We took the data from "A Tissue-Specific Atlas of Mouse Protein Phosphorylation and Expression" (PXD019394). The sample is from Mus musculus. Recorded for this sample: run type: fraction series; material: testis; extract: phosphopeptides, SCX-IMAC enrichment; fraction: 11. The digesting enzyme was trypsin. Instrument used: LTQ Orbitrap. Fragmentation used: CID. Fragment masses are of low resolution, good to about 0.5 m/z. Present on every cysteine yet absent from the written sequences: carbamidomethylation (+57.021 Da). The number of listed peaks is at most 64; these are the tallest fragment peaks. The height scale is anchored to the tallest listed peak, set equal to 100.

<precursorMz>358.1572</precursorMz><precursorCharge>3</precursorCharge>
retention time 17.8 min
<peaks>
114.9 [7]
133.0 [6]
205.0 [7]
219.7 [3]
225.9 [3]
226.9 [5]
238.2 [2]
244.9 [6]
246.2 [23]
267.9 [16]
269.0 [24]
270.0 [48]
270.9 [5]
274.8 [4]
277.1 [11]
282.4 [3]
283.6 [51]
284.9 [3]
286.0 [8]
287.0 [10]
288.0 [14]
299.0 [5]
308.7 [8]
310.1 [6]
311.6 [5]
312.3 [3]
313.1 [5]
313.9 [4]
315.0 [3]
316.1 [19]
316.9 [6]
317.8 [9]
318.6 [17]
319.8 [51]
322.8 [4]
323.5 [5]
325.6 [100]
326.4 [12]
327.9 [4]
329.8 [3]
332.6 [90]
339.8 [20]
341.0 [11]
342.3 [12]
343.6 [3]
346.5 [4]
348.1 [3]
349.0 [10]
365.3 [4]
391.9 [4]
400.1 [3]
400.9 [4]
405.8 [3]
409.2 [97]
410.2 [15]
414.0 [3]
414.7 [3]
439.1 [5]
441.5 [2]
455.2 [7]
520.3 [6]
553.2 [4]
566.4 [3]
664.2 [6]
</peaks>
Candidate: DRS[+79.9663]PQYAR [fairly high]
Chemical formula: C41H66N15O17P | Calculated monoisotopic mass: 1071.4499 Da | From protein: BC022960 protein (Gm15246, Q8R1X0) | Precursor neutral mass: 1071.450 Da | Order not fixed by the main ion series: R2-S3, P4-Q5, A7-R8
Assigned peaks: {"y2": 246.2, "y3": 409.2, "y5++": 317.8, "y7+++": 319.8, "b3": 439.1, "b5": 664.2, "b5++": 332.6, "b4-H3PO4++": 219.7, "b5-H3PO4++": 283.6, "b6-H3PO4++": 365.3, "b7-H3PO4++": 400.9, "b4++ or y4++": 269.0, "precursor-H3PO4+++": 325.6, "y3 13C": 410.2}